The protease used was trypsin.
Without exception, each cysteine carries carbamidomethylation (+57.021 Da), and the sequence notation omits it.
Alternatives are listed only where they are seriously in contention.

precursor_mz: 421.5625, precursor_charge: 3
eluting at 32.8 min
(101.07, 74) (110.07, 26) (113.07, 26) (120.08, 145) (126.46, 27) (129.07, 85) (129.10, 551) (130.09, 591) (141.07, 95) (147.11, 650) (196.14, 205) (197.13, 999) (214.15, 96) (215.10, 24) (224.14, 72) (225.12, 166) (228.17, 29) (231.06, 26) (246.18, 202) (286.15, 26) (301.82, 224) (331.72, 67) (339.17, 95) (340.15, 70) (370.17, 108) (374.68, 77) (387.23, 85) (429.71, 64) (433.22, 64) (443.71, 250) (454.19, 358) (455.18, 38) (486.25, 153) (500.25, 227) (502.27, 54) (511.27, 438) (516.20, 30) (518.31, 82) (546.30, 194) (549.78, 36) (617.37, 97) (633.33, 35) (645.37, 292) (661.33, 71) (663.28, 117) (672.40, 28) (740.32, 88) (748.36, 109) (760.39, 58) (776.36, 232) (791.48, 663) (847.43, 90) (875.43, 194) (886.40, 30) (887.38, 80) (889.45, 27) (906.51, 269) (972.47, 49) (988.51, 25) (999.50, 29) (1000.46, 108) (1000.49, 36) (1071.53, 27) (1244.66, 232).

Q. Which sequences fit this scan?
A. QLDDERFIVK
Match confidence: 99%

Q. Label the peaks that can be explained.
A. 101.07 [a1] | 120.08 [Imm-F] | 129.10 [y1-H2O] | 130.09 [y1-NH3] | 147.11 [y1] | 214.15 [a2] | 224.14 [b2-H2O] | 225.12 [b2-NH3] | 228.17 [y2-H2O] | 231.06 [int(DD)] | 246.18 [y2] | 286.15 [int(ER)] | 331.72 [y5^2] | 339.17 [b3-H2O] | 340.15 [b3-NH3] | 370.17 [b6-H2O^2] | 387.23 [y6-H2O^2] | 433.22 [int(ERF)] | 443.71 [b7-H2O^2] | 454.19 [b4-H2O] | 455.18 [b4-NH3] | 500.25 [b8-H2O^2] | 502.27 [y8-H2O^2] | 511.27 [y8^2] | 546.30 [int(ERFI)] | 549.78 [b9-H2O^2] | 740.32 [b6-NH3] | 791.48 [y6] | 886.40 [b7-H2O] | 887.38 [b7-NH3] | 906.51 [y7] | 999.50 [b8-H2O] | 1000.46 [b8-NH3]

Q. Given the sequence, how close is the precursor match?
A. We calculate m/z 421.5628, so the error is -0.8 ppm.

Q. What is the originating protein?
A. AAA+ ATPase domain-containing protein (SMACR_00315, A0A8S9A1C7), residues 64 to 73.

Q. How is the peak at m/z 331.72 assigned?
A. The m/z 331.72 peak is y5^2, meaning the last 5 residues (RFIVK), charge 2+.

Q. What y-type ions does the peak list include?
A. y1, y2, y5, y6, y7 and y8.